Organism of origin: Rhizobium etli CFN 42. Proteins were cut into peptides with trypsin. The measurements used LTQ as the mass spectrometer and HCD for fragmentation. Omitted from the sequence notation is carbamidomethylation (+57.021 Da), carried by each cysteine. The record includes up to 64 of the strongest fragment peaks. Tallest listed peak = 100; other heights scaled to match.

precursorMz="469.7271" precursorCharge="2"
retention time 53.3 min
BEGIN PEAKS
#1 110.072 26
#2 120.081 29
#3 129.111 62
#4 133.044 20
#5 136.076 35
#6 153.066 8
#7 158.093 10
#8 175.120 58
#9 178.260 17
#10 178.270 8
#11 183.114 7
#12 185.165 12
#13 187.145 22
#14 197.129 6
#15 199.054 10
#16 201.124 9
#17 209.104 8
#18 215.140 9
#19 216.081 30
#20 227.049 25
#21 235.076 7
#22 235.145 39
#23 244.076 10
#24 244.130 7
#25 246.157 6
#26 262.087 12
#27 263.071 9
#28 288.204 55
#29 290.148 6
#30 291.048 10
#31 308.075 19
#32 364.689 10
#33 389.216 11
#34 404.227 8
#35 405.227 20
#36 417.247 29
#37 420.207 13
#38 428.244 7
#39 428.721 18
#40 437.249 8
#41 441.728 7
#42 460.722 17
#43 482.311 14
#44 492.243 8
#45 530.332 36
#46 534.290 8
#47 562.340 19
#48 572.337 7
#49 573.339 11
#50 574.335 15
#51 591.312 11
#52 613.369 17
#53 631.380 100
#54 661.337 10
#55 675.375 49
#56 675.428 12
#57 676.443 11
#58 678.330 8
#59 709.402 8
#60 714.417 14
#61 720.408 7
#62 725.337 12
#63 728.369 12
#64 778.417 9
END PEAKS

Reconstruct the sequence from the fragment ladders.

Converting the precursor at m/z 469.7271 (2+) to neutral mass gives 937.440 Da.

y ions, from the C-terminus, starting at water plus a proton (19.018):
y1 175.120: +156.102 = R
y2 288.204: +113.084 = L/I
y3 417.247: +129.043 = E
y4 530.332: +113.085 = L/I
y5 631.380: +101.048 = T
y6 778.417: +147.037 = M(+15.99)
Step from the final y ion to the whole peptide (MH+): 160.03 = C(+57.02)

The peptide assignment is CM(ox)TLEIR, for which the calculated mass is 937.436 Da. Note that the steps do not separate L from I.

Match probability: 99%
Fragment annotation:
ion	m/z
a(1)	133.044
y(1)-NH3	158.093
y(1)	175.120
b(2)-CH4SO	244.076
y(2)	288.204
b(2)	308.075
y(3)	417.247
precursor-H2O²⁺	460.722
y(4)	530.332
y(5)-H2O	613.369
y(5)	631.380
y(6)-CH4SO	714.417
y(6)	778.417